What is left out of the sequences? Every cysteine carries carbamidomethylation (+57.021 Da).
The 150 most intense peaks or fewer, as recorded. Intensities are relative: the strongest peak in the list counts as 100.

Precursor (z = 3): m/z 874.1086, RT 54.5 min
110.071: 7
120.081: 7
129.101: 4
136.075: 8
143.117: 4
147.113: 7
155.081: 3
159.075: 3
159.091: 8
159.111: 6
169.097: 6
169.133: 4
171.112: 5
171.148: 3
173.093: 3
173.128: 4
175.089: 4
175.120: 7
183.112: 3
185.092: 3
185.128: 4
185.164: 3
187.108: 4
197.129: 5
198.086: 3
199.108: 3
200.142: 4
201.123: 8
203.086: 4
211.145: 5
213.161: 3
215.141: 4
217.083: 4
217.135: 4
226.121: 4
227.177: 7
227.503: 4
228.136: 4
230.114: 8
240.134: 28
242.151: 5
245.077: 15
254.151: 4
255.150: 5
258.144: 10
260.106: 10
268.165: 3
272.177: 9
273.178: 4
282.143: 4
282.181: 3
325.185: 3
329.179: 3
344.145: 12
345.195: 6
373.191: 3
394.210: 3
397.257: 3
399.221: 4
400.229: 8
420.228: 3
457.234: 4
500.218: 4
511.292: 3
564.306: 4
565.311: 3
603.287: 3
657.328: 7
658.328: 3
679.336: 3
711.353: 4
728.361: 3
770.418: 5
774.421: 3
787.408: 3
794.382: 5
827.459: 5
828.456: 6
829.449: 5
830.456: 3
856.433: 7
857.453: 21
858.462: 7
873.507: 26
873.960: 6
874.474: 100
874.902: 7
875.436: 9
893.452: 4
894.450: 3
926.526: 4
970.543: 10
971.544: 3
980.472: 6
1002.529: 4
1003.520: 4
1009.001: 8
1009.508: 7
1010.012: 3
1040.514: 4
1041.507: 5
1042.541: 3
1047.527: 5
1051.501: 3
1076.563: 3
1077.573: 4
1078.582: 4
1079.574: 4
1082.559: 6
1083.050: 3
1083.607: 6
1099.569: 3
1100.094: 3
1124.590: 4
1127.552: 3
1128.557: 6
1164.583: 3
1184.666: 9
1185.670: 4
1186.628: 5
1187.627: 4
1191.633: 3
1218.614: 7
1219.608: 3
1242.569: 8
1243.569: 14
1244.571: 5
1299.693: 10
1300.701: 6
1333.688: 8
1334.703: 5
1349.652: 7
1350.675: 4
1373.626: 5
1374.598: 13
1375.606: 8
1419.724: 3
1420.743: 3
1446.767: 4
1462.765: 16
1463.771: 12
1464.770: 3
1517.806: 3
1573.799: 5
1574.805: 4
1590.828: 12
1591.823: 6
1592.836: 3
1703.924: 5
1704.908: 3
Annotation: 175.12 y(1); 400.23 y(4); 1099.57 y(11); 1186.63 y(12); 1333.69 y(13); 1446.77 y(14); 1517.81 y(15); 1009.00 y(19)++; 1082.56 y(20)++; 245.08 b(2); 344.15 b(3); 457.23 b(4); 511.29 y(5)-NH3; 217.08 a(2); 120.08 immonium F; 159.09 immonium W; 1009.51 y(19)++ isotope; 1010.01 y(19)++ 2nd isotope; 1187.63 y(12) isotope; 1334.70 y(13) isotope
Best match: DEVLFPSWEALFSGSEGQLKPGAR
Confidence: 0.90
Modifications: none
Chemical formula: C119H178N30O37
Error: +2.7 ppm
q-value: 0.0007
Source protein: Collagen type XVIII alpha 1 chain (COL18A1, F1N6W9)
Position in protein: 1653-1676
Neutral mass: 2619.304 Da
Residues whose order the peaks leave open: D1-E2, P6-E9, G14-K20, P21-A23

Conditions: The sample under study is from Bos taurus. Recorded for this sample: strain: Holstein; material: rumen epithelium. Enzyme: trypsin. Spectra were acquired by HCD fragmentation; the instrument was Q Exactive HF.